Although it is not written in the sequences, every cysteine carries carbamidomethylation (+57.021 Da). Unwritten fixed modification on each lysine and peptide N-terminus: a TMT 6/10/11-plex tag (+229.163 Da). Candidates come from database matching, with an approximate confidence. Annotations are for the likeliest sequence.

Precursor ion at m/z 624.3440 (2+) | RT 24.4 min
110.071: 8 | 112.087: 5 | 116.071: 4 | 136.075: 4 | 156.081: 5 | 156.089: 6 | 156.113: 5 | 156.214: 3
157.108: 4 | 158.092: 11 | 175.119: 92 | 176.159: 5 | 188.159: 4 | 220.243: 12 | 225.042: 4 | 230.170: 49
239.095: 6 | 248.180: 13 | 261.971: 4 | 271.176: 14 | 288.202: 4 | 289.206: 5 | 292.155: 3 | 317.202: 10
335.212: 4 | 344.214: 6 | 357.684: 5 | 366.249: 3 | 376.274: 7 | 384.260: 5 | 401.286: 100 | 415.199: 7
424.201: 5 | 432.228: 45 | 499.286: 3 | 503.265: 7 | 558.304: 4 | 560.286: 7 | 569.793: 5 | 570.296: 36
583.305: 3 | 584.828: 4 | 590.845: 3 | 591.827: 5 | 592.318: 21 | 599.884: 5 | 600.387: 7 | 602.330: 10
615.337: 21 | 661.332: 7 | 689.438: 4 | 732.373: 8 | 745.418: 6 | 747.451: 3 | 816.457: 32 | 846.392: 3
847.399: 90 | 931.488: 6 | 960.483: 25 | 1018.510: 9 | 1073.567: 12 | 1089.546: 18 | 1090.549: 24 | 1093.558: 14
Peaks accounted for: 175.119: y1, 288.202: y2, 401.286: y3, 745.418: y7, 816.457: y8, 931.488: y9, 317.202: b1, 432.228: b2, 503.265: b3, 560.286: b4, 661.332: b5, 732.373: b6, 847.399: b7, 960.483: b8, 1073.567: b9, 157.108: y1-H2O, 158.092: y1-NH3, 271.176: y2-NH3, 384.260: y3-NH3, 499.286: y4-NH3, 289.206: a1, 615.337: precursor-H2O^2, 112.087: immonium R-NH3, 230.170: cleaved tag
Top candidate: SDAGTADLLR
Est. probability: 99%
Also possible: none close
Chemical formula: C49[13C]4H91N14[15N]O19
Error: +1.1 ppm
Explained intensity: 65%

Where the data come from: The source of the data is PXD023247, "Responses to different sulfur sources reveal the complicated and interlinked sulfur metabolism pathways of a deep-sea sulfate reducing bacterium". The sample was prepared from Oceanidesulfovibrio marinus. Experimental condition: run type: fraction series; strain: CS1; material: cells. Protein cleavage by trypsin. Fragmentation: HCD; instrument: Q Exactive Plus.